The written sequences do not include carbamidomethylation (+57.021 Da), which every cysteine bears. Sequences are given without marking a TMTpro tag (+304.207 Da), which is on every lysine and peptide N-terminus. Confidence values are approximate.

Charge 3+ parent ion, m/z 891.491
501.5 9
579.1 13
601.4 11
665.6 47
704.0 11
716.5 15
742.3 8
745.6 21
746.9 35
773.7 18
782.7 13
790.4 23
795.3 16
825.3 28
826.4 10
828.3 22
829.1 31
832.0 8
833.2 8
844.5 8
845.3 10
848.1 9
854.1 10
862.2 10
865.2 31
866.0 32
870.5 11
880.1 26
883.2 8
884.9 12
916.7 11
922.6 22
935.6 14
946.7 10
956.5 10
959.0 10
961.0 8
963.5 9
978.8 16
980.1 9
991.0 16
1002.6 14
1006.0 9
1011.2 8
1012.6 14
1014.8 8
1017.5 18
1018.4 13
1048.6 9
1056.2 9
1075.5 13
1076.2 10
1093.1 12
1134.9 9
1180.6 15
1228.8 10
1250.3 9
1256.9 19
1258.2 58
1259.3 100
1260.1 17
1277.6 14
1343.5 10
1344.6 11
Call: TKYSLQYYMGLAEELVR (prob. 0.99)
Mods: only the fixed ones; Theoretical neutral mass: 2671.4541 Da; Explained intensity: 20%; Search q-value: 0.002; Protein: Pyruvate carboxylase, mitochondrial (PC, P11498); Residues: 716-732; Precursor neutral mass: 2671.451 Da
Peak identities: 501.5 is b3++, 601.4 is b5++, 665.6 is b6++, 716.5 is y6+, 746.9 is b7++, 922.6 is b10++, 1014.8 is b12++, 1017.5 is y9+, 1018.4 is y9+ 13C, 1180.6 is y10+, 1343.5 is y11+, 1344.6 is y11+ 13C

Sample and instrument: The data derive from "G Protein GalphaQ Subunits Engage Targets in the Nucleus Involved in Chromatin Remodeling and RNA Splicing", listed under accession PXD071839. Taxonomy: Homo sapiens. Sample conditions: strain: HEK293A; material: cells; extract: streptavidin pulldown of biotinylated proteins; multiplexed conditions: Galphaq(Q209L)-TurboID, Galphaq(wild type)-TurboID, TurboID-CaaX control. Protease: trypsin. Spectra were acquired by CID fragmentation; the instrument was Orbitrap Fusion. MS2 resolution: low (0.5 m/z tolerance).